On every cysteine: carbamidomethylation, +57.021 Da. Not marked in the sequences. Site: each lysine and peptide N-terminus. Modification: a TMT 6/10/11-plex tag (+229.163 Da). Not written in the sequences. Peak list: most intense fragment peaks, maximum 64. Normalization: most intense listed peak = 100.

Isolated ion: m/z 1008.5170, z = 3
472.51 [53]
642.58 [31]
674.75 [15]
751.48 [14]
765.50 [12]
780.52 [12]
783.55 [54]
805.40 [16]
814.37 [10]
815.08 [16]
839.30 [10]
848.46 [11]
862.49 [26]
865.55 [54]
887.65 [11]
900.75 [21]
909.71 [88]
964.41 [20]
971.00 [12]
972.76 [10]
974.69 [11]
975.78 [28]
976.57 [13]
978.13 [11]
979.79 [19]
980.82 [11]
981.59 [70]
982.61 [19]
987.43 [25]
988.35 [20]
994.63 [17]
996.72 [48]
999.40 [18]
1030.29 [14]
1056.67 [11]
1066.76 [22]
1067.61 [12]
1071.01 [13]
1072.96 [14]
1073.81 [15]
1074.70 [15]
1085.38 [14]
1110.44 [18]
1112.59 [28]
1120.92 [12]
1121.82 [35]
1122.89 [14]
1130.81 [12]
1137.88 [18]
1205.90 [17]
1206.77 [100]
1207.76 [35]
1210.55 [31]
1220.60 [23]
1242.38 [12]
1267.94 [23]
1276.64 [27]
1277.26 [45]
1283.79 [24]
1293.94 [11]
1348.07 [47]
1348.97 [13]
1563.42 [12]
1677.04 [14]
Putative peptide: MYSTAPTPQPGTGGTPLAGFGYGLPISR, 90%
PTMs: only the fixed ones
Theoretical neutral mass: 3022.5425 Da
Bonds covered: 10 of 27
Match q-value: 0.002
Precursor neutral mass: 3022.529 Da
Residues whose order the peaks leave open: M1-A5, P6-T7, P8-Q9, P10-T15, G19-G21, G23-L24, P25-R28
Assignments: 472.51 = y4; 642.58 = y6; 674.75 = y13^2+; 765.50 = b5-H2O; 783.55 = b5; 839.30 = b15^2+; 887.65 = b16^2+; 900.75 = y19-H2O^2+; 909.71 = y19^2+; 979.79 = b18^2+; 981.59 = b7; 982.61 = b7 M+1; 999.40 = b19-H2O^2+; 1066.76 = y10; 1067.61 = y10 M+1; 1072.96 = y22^2+ or b20-H2O^2+; 1110.44 = b21^2+; 1137.88 = y11; 1206.77 = b9; 1207.76 = b9 M+1; 1267.94 = b24-H2O^2+; 1348.07 = y13; 1348.97 = y13 M+1; 1677.04 = b15

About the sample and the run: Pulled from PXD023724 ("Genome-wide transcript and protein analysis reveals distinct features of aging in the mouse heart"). Derived from Mus musculus. Enzyme used for proteolysis: trypsin. Fragmentation was carried out by CID, with Orbitrap Fusion as the instrument. Low-resolution MS/MS; allow 0.5 m/z on fragment masses.